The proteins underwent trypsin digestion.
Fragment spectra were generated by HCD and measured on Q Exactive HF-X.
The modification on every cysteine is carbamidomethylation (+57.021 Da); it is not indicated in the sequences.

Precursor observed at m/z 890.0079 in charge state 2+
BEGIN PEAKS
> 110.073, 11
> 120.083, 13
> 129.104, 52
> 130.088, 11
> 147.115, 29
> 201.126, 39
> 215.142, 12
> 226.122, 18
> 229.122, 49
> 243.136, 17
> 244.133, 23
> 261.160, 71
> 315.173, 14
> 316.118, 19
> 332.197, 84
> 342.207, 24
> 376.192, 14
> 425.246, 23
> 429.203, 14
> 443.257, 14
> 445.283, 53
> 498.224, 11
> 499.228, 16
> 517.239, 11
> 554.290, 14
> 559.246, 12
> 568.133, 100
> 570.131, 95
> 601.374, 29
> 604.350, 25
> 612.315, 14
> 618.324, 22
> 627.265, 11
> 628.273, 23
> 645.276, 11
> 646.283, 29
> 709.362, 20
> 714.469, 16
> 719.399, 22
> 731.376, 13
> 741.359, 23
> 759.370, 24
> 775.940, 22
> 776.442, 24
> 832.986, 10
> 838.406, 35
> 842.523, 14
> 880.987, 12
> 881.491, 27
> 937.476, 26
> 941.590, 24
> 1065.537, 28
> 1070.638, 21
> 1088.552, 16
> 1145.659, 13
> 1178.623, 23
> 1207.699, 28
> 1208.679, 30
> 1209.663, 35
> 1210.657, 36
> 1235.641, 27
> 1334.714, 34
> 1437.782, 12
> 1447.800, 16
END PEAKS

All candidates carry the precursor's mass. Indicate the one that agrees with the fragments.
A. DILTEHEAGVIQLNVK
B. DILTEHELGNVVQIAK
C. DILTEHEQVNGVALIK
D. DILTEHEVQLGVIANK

D - DILTEHEVQLGVIANK. b and y ions matched: 16 for A, 13 for B, 14 for C and 25 for D.

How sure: 0.90
Peaks accounted for: 332.197 y3, 261.160 y2, 445.283 y4, 129.104 y1-H2O, 229.122 b2, 201.126 a2, 838.406 b7, 1334.714 b12, 147.115 y1, 601.374 y6, 1207.699 y11, 1065.537 b9, 1235.641 b11, 881.491 p-NH3++, 937.476 b8, 604.350 y11++, 941.590 y9, 342.207 b3, 776.442 y14++ M+1, 425.246 b4-H2O, 1178.623 b10, 244.133 y2-NH3, 719.399 y13++, 618.324 b11++, 775.940 y14++, 1070.638 y10, 709.362 b6, 1447.800 b13, 714.469 y7, 554.290 b5-H2O, 842.523 y8, 443.257 b4, 315.173 y3-NH3, 1437.782 y13, 880.987 p-H2O++, 215.142 internal LT, 110.073 imm. H, 130.088 y1-NH3